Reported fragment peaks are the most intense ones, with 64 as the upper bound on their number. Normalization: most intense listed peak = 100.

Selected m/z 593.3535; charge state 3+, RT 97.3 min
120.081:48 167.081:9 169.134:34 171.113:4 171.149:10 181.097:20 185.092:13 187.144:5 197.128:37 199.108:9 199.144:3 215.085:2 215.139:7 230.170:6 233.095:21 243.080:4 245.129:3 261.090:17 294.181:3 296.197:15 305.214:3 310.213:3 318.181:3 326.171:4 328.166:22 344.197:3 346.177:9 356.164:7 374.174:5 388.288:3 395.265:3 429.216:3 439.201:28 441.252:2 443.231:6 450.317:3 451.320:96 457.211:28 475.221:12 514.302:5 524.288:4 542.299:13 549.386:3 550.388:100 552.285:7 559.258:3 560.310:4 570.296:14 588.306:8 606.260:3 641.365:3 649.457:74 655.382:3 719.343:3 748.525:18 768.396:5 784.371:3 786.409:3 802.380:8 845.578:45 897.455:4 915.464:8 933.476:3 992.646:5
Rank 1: EMLTLPTFPVVVK[+304.2071] (confidence 99%)
Modifications: a TMTpro tag on K13
Formula: C78[13C]7H141N15[15N]2O21S
Precursor mass error: +0.1 ppm
Intensity explained: 83%
Bonds covered: 10 of 12
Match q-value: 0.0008
From protein: Synapsin-2 (Syn2, Q63537)
Location: 258-270
Observed mass: 1777.039 Da
Stretches of unproven order: E1-M2, P6-T7
Fragment matches:
- 550.388: y2
- 451.320: y1
- 649.457: y3
- 120.081: immonium F
- 845.578: y5
- 197.128: PV internal
- 169.134: PV-CO internal
- 457.211: b4-H2O
- 233.095: a2
- 181.097: PT-H2O internal
- 748.525: y4
- 261.090: b2
- 296.197: PVV internal
- 570.296: b5-H2O
- 542.299: PTFPV internal
- 475.221: b4
- 171.149: VV-CO internal
- 346.177: a3
- 199.108: PT internal
- 915.464: b8-H2O
- 588.306: b5
- 215.139: LT internal
- 356.164: b3-H2O
- 443.231: PTFP internal
- 768.396: b7-H2O
- 374.174: b3
- 992.646: y6
- 187.144: LT-CO internal
- 243.080: b2-H2O
- 560.310: a5
- 171.113: PT-CO internal
- 641.365: PTFPVV internal
- 245.129: FP internal
- 933.476: b8
- 305.214: intact tag
- 344.197: FPV internal
- 199.144: VV internal
- 786.409: b7
- 395.265: PVVV internal

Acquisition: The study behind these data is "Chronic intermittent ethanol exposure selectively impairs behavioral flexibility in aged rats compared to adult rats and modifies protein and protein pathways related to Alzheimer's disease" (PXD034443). Sample: Rattus norvegicus. Sample conditions: material: hippocampus; time: young adult (8 weeks old at start); tmt mix: ethanol gavage and water gavage rats; fraction: 11. The proteins underwent trypsin digestion. The mass spectrometer was Q Exactive HF.